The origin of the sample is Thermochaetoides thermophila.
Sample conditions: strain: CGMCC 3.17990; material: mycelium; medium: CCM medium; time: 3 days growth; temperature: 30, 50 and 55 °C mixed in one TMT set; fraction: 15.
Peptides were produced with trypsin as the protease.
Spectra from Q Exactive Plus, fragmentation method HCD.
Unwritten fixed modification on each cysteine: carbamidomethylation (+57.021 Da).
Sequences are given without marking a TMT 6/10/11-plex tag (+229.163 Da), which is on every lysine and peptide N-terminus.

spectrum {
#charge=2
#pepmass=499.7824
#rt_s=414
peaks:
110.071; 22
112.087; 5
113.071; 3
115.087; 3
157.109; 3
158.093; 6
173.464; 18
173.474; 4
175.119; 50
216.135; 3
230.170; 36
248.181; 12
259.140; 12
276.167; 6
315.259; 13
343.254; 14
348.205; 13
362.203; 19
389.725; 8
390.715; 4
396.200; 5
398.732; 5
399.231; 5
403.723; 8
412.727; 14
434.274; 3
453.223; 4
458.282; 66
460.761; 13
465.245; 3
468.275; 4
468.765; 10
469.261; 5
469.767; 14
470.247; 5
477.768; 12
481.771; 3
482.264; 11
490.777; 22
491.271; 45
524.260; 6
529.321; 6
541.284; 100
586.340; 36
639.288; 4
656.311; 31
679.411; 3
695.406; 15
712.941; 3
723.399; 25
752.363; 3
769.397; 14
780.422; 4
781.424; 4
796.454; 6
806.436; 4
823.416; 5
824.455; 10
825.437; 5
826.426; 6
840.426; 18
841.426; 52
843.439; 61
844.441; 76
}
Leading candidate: IDAGHTR
Reliability: high, 99%
Formula: C39[13C]4H72N13[15N]O13 | Monoisotopic mass: 997.5508 Da | Matched intensity: 59% | Backbone bonds with an ion: 6 of 6 | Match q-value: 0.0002 | Protein match: ER membrane protein complex subunit 10 (CTHT_0013520, G0S1G5) | Protein positions: 180-186 | Residues whose order the peaks leave open: none
Matched peaks: 110.071 = immonium H; 112.087 = immonium R-NH3; 157.109 = y1-H2O; 158.093 = y1-NH3; 175.119 = y1; 230.170 = intact tag; 259.140 = y2-NH3; 276.167 = y2; 315.259 = a1; 343.254 = b1; 362.203 = b5(2+); 396.200 = y3-NH3; 403.723 = b6-H2O(2+); 412.727 = b6(2+); 453.223 = y4-NH3; 458.282 = b2; 470.247 = y4; 490.777 = precursor-H2O(2+); 491.271 = precursor-NH3(2+); 524.260 = y5-NH3; 529.321 = b3; 541.284 = y5; 586.340 = b4; 639.288 = y6-NH3; 656.311 = y6; 695.406 = a5; 723.399 = b5; 796.454 = a6; 806.436 = b6-H2O; 824.455 = b6